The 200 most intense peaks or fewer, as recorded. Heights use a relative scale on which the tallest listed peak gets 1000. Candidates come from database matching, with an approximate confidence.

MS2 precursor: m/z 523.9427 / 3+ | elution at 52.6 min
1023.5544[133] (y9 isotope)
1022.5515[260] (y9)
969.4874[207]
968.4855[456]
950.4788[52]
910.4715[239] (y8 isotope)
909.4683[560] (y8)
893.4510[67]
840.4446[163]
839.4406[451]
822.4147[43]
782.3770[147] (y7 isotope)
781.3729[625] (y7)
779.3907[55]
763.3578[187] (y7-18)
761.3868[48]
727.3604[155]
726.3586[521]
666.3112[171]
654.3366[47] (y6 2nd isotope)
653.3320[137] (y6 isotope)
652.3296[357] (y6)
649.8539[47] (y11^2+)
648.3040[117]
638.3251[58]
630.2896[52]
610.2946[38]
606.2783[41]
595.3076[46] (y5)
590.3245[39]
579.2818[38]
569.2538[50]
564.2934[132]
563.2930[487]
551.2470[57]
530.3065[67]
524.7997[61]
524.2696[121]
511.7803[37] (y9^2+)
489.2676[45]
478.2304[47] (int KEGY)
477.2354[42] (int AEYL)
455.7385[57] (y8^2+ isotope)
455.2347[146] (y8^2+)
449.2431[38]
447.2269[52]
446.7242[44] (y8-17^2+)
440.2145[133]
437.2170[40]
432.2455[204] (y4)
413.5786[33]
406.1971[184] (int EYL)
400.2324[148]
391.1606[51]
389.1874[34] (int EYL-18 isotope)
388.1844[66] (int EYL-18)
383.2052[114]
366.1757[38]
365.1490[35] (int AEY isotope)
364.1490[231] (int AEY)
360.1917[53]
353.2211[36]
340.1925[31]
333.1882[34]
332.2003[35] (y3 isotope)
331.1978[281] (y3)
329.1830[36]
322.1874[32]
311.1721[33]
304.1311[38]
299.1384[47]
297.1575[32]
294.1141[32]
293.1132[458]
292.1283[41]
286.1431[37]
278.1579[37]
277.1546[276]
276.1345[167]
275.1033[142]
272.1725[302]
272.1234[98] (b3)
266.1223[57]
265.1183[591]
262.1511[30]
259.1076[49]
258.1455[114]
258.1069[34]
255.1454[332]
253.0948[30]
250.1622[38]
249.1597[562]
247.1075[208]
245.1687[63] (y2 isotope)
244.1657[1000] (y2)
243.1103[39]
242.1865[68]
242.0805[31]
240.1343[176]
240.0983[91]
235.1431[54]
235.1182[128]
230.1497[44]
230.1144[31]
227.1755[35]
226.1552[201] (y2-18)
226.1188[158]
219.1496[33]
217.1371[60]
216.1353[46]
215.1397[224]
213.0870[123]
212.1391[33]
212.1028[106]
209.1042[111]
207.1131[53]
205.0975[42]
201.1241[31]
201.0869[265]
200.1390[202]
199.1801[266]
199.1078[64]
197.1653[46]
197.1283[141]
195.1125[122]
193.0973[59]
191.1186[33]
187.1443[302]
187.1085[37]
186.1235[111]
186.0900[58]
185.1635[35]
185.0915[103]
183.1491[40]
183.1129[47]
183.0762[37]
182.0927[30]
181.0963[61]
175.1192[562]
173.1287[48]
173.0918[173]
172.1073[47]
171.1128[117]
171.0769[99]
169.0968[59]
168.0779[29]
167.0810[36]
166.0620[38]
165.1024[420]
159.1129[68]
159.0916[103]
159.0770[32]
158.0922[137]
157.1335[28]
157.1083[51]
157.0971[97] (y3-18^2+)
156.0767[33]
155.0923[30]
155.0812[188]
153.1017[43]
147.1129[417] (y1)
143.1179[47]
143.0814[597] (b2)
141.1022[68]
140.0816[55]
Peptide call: AAEYLIKEGYTSPK, 99%
Mods: none; Formula: C72H112N16O23; Calculated monoisotopic mass: 1568.8086 Da; Precursor error: -1.5 ppm; Share of listed intensity explained: 31%; Protein match: Prolyl endopeptidase (PREP, A0A9L0R1L6); Position in protein: 538-551; Organism: Equus caballus; Measured neutral mass: 1568.806 Da; Order not shown by the fragments: Y4-L5
Likely co-fragmented peptide: FQEAKELYYQPR (3+, m/z 524.60): y1 175.1192, y2 272.1725, b2 276.1345, y3 400.2324, y4 563.2930, y5 726.3586, y6 839.4406, y7 968.4855

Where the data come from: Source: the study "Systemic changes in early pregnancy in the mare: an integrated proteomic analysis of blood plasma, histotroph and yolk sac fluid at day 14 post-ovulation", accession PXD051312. Origin (species): Equus caballus. Plasma lysed in Na2CO3 with inhibitors, sonicated, urea/thiourea denatured, reduced (DTT), alkylated (iodoacetamide), Lys-C/trypsin digested, lipids precipitated with formic acid, desalted; processed in batches of 12; LC-MS/MS on Orbitrap (Exactive Plus / Exploris 480). Digested with trypsin. How were the ions fragmented? By HCD.